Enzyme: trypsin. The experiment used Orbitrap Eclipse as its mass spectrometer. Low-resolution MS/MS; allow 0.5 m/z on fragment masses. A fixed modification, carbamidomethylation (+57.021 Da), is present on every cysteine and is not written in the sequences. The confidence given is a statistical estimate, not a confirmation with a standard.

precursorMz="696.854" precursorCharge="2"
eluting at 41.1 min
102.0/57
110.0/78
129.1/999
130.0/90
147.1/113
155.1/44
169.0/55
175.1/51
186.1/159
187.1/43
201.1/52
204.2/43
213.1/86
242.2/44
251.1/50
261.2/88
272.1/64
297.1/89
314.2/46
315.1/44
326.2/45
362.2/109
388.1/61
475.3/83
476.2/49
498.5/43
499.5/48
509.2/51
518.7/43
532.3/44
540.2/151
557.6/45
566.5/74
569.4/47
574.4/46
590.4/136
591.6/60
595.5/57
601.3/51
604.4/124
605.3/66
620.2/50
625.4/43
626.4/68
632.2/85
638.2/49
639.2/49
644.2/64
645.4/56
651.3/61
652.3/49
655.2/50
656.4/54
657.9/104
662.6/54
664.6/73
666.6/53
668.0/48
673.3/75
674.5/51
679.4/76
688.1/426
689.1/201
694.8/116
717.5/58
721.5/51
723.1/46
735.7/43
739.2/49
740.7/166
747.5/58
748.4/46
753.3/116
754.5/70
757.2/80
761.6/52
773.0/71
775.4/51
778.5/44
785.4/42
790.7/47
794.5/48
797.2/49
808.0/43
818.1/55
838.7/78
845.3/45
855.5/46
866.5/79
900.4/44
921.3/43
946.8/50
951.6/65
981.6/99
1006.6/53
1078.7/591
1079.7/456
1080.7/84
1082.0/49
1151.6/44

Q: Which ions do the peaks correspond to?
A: {"147.1": "y_1", "204.2": "y_2", "261.2": "y_3", "362.2": "y_4", "475.3": "y_5", "590.4": "y_6", "753.3": "y_7", "866.5": "y_8", "981.6": "y_9", "1078.7": "y_10", "540.2": "y_10++", "129.1": "y_1-H2O", "186.1": "y_2-H2O", "169.0": "b_2-H2O", "297.1": "b_3-H2O", "509.2": "b_5-H2O", "785.4": "b_7-H2O", "900.4": "b_8-H2O", "102.0": "a_1", "688.1": "precursor-H2O++", "754.5": "y_7 iso1", "1079.7": "y_10 iso1"}

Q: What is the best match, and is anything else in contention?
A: EGKPDLYDLTGGK, probability 0.99

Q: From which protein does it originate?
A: Micronemal protein 4 (MIC4, Q9XZH7), residues 119 to 131.

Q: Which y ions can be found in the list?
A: y1, y2, y3, y4, y5, y6, y7, y8, y9 and y10.

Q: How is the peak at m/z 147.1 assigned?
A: The signal at m/z 147.1 is annotated y_1: the last residue (K), charge 1+.